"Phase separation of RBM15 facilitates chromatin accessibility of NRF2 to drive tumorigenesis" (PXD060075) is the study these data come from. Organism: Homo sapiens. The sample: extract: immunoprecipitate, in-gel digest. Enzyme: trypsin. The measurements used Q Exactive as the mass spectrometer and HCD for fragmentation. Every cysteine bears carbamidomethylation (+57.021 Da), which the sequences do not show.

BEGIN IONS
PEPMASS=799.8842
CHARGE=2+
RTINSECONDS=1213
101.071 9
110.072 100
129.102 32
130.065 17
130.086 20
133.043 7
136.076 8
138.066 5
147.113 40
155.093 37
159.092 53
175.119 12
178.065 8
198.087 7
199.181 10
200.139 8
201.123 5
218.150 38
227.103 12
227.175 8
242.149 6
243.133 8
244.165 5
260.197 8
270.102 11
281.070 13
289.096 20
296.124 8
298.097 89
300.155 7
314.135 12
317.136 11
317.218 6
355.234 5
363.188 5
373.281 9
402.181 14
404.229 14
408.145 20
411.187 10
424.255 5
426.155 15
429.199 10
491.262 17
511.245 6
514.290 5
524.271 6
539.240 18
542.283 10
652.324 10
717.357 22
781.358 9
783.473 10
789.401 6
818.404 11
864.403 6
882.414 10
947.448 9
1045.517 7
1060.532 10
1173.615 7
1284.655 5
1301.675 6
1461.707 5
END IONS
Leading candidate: HCQLLETPESWAK, 99%
Molecular formula: C70H107N19O22S | Precursor error: -1.3 ppm | Organism: Homo sapiens
Ions assigned: 110.072 [imm(H)], 298.097 [b2], 159.092 [imm(W)], 147.113 [y1], 218.150 [y2], 129.102 [y1-18], 717.357 [y6], 408.145 [b3-18], 289.096 [int CQ], 130.086 [y1-17], 539.240 [b4], 491.262 [y4], 426.155 [b3], 404.229 [y3], 402.181 [int CQL], 227.103 [int PE], 314.135 [int PES], 270.102 [a2], 818.404 [y7], 199.181 [int LL-28], 882.414 [b7], 652.324 [b5], 1060.532 [y9], 101.071 [imm(Q)], 947.448 [y8], 296.124 [int PES-18], 243.133 [int LE], 227.175 [int LL], 200.139 [y2-18], 1173.615 [y10], 133.043 [imm(C(cam))], 1301.675 [y11], 242.149 [int QL], 511.245 [a4], 864.403 [b7-18], 201.123 [y2-17], 1461.707 [y12], 355.234 [int QLL], 1284.655 [y11-17]